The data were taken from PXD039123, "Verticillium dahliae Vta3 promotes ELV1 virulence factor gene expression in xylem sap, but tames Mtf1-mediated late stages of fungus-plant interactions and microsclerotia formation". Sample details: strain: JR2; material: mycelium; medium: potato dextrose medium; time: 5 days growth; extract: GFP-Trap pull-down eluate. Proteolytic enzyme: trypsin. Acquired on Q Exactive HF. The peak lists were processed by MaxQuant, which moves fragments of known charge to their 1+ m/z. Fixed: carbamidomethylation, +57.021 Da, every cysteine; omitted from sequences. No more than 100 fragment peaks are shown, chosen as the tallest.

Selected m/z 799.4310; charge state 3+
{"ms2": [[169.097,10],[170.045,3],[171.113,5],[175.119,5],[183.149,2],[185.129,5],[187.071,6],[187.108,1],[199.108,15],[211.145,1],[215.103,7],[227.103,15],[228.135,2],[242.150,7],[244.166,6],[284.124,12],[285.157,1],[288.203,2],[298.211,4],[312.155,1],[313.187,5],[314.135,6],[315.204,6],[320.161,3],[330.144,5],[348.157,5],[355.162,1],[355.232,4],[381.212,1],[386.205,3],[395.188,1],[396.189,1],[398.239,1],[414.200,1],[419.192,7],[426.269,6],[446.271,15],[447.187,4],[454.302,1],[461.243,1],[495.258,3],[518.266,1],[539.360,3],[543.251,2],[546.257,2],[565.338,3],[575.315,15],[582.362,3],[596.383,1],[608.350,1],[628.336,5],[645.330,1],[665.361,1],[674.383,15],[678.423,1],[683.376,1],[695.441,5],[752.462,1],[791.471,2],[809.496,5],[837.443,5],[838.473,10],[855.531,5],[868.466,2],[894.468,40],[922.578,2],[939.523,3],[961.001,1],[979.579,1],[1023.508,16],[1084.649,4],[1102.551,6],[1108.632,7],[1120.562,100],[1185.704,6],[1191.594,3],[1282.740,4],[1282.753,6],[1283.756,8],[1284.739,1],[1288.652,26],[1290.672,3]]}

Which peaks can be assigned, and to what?
175.119 y1 +R, 288.203 y2 +L, 446.271 y4 +GT, 575.315 y5 +E, 674.383 y6 +V, 837.443 y7 +Y, 894.468 y8 +G, 1023.508 y9 +E, 1120.562 y10 +P, 1191.594 y11 +A, 1288.652 y12 +P, 185.129 b2 +LA, 298.211 b3 +L, 426.269 b4 +Q, 539.360 b5 +L, 596.383 b6 +G, 695.441 b7 +V, 752.462 b8 +G, 809.496 b9 +G, 922.578 b10 +L, 979.579 b11 +G, 1108.632 b12 +E, 1102.551 y10-18, 678.423 b7-17, 791.471 b9-18, 169.097 internal PA, 171.113 internal LG, 187.071 internal GE, 199.108 internal EP-28, 227.103 internal EP, 228.135 internal GGL, 242.150 internal LQ, 284.124 internal GEP, 285.157 internal GGLG, 313.187 internal ALQ, 320.161 internal GYV, 355.162 internal GEPA, 355.232 internal LQL, 398.239 internal QLGV, 447.187 internal PEGY, 546.257 internal PEGYV

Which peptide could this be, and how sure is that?
LALQLGVGGLGEPAPEGYVEGTLR
Conf.: 0.99